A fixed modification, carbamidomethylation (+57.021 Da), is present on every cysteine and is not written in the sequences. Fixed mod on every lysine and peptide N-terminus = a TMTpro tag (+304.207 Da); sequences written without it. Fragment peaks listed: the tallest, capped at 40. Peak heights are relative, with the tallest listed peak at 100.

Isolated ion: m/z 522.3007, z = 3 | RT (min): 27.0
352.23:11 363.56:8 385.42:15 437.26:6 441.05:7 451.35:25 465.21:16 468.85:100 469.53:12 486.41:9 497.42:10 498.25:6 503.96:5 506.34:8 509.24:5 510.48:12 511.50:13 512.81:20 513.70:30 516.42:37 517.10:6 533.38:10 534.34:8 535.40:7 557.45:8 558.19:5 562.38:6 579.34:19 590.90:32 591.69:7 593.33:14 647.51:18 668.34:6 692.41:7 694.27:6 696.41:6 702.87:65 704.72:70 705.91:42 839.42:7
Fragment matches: no assignments
Top candidate: none found

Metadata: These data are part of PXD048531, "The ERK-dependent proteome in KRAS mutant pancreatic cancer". Taxonomy: Homo sapiens. Sample conditions: material: cultured cells; health: pancreatic ductal adenocarcinoma (KRAS mutant); extract: total peptides (global proteome); multiplexed conditions: SCH772984 1 uM vs vehicle (DMSO), 1 h and 24 h; fraction: 15. Proteins were subjected to digestion with trypsin. Setup: Orbitrap Fusion Lumos, CID. Expect fragment mass errors of up to 0.5 m/z.